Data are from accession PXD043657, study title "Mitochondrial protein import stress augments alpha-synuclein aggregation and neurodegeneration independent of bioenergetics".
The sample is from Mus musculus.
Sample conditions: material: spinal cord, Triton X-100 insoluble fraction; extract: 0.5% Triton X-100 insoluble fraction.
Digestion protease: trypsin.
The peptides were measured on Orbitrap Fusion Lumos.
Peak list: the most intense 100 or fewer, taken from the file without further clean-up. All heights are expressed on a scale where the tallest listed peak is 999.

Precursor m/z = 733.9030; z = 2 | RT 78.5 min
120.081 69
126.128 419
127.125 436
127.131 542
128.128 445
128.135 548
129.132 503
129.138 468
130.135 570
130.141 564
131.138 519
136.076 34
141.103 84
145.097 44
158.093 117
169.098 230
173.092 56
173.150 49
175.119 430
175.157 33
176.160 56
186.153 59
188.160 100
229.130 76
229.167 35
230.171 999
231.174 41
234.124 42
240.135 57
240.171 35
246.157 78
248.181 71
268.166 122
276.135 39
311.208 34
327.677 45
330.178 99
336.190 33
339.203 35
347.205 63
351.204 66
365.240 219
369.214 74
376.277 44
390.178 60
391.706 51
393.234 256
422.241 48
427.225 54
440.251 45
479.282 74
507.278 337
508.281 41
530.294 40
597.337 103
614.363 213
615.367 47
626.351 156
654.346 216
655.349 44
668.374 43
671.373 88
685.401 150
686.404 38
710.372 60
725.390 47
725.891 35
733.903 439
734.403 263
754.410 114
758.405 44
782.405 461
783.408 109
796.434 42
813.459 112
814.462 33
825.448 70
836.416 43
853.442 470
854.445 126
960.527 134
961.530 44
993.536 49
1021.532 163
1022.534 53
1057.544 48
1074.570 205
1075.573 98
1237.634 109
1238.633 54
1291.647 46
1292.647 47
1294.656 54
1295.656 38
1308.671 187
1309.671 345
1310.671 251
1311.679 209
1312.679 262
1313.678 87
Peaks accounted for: imm. F (120.081); reporter (126.128); reporter (127.125); reporter (127.131); reporter (128.128); reporter (128.135); reporter (129.132); reporter (129.138); reporter (130.135); reporter (130.141); reporter (131.138); imm. Y (136.076); int(AP-CO) (141.103); int(TA-CO) (145.097); y1-NH3 (158.093); int(AP) (169.098); int(TA) (173.092); y1 (175.119); y2-NH3 (229.130); whole tag (230.171); whole tag isotope (231.174); int(APA) (240.135); y2 (246.157); int(PAV) (268.166); int(FQ) (276.135); y3-NH3 (330.178); int(APAV) (339.203); y3 (347.205); a1 (365.240); int(PAVT) (369.214); int(NFQ) (390.178); b1 (393.234); int(PAVTA) (440.251); a2 (479.282); b2 (507.278); b2 isotope (508.281); y6-NH3 (597.337); y6 (614.363); y6 isotope (615.367); a3 (626.351); b3 (654.346); b3 isotope (655.349); y7-NH3 (668.374); y7 (685.401); y7 isotope (686.404); precursor-NH3(2+) (725.390); precursor-NH3(2+) isotope (725.891); precursor(2+) (733.903); precursor(2+) isotope (734.403); a4 (754.410); b4 (782.405); b4 isotope (783.408); y8-NH3 (796.434); y8 (813.459); y8 isotope (814.462); a5 (825.448); b5-NH3 (836.416); b5 (853.442); b5 isotope (854.445); y9 (960.527); y9 isotope (961.530); a7 (993.536); b7 (1021.532); b7 isotope (1022.534); y10-NH3 (1057.544); y10 (1074.570); y10 isotope (1075.573)
What it could be:
1) (tmt)-YNFQAPAVTAR	99%
Mods: a TMT 6/10/11-plex tag on the N-terminus
Calculated monoisotopic mass: 1465.7881 Da
Mass error: +2.3 ppm
Intensity explained: 82%
Bonds covered: 9 of 10
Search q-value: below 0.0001
Protein match: Contactin-associated protein-like 2 (Cntnap2, Q9CPW0)
Protein positions: 1017-1027
Precursor neutral mass: 1465.791 Da
Order not fixed by the main ion series: P6-A7